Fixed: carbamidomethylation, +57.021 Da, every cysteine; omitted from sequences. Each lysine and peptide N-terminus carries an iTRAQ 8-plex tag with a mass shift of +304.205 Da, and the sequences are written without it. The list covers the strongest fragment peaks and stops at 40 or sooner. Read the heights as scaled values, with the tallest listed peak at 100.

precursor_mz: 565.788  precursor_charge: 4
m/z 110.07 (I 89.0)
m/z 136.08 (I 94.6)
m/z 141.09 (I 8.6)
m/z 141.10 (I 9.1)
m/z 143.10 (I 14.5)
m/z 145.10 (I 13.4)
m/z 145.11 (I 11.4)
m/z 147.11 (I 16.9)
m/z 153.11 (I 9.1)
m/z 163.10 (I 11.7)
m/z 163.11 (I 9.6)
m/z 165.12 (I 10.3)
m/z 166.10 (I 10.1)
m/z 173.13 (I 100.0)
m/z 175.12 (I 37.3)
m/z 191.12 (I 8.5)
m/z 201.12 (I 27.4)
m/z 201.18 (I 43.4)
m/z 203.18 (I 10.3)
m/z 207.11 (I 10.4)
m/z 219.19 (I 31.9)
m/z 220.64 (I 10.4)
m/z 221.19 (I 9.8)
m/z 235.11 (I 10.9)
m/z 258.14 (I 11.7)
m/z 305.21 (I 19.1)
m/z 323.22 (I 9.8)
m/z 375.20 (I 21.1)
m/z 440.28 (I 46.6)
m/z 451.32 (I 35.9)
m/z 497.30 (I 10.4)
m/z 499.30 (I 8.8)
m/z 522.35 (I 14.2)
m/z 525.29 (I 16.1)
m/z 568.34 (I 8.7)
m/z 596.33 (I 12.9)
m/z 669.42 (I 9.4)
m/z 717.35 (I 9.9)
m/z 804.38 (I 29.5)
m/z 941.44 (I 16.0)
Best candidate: SLGYAYVNFHSVQDAER (90%)
Mods: only the fixed ones | Elemental formula: C94[13C]7H150N27[15N]O31 | Theoretical neutral mass: 2259.1227 Da | Matched intensity: 36% | Cleavages seen: 5 of 16 | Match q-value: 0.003 | Neutral mass: 2259.123 Da
Assignments: imm. H (110.07); imm. Y (136.08); y1 (175.12); cleaved tag (305.21); y3 (375.20); y6 (717.35); y7 (804.38); y8 (941.44)

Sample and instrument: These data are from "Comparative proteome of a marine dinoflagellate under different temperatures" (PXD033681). The analysed material came from Prorocentrum donghaiense. Experimental condition: material: cells; medium: K medium in filtered seawater (30 psu); itraq mix: 19, 22, 25 and 28 °C, two biological replicates each. The digesting enzyme was trypsin. The measurements used Q Exactive as the mass spectrometer and HCD for fragmentation.